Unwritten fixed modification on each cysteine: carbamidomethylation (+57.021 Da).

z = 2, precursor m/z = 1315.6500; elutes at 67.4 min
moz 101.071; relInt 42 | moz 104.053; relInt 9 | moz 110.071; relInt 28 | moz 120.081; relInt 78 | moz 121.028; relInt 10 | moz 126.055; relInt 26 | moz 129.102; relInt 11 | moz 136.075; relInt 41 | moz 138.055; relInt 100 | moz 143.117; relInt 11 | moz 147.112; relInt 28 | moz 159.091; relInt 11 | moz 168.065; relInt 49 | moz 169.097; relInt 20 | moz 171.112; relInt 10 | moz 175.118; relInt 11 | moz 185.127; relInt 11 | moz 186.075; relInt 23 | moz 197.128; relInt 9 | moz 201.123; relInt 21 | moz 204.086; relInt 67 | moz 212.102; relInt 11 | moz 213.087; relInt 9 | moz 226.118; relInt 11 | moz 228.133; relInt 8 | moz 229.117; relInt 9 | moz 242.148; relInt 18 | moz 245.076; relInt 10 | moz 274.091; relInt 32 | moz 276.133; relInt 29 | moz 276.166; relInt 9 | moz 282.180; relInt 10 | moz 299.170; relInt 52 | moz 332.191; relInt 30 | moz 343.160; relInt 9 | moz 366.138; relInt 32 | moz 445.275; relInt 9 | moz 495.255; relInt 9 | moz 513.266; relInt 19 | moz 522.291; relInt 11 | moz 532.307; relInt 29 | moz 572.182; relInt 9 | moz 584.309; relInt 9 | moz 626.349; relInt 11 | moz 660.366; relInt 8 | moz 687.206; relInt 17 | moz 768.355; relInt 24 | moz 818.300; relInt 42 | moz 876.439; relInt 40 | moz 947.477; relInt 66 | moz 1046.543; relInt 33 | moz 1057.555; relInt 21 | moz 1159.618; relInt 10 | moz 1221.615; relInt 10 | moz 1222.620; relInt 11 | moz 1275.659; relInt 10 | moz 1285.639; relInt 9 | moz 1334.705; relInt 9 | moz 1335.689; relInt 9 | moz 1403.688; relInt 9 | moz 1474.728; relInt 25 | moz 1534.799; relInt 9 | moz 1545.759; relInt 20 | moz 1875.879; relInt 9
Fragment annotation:
| m/z | ion |
|---|---|
| 147.112 | y1 |
| 332.191 | y3 |
| 445.275 | y4 |
| 532.307 | y5 |
| 660.366 | y6 |
| 876.439 | y8 |
| 947.477 | y9 |
| 1046.543 | y10 |
| 1159.618 | y11 |
| 1403.688 | y13 |
| 1474.728 | y14 |
| 1545.759 | y15 |
| 1875.879 | y19 |
| 171.112 | b2 |
| 299.170 | b3 |
| 513.266 | b5 |
| 626.349 | b6 |
| 129.102 | y1-H2O |
| 495.255 | b5-H2O |
| 143.117 | a2 |
| 343.160 | internal-QVD |
| 101.071 | imm Q |
Possible sequences:
* GLQVDLQSDGAAAEDIVASEQSLGQK isolated at M+1 | 90%
PTMs: none | Elemental formula: C109H181N31O44 | Intensity explained: 35% | Observed mass: 2629.285 Da (M+1 peak)

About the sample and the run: The sample was prepared from Homo sapiens. Conditions of this sample: strain: HEK293; material: cells; extract: total proteome; method: SILAC labelling; fraction: 13. Protease used: trypsin. Fragmentation by HCD.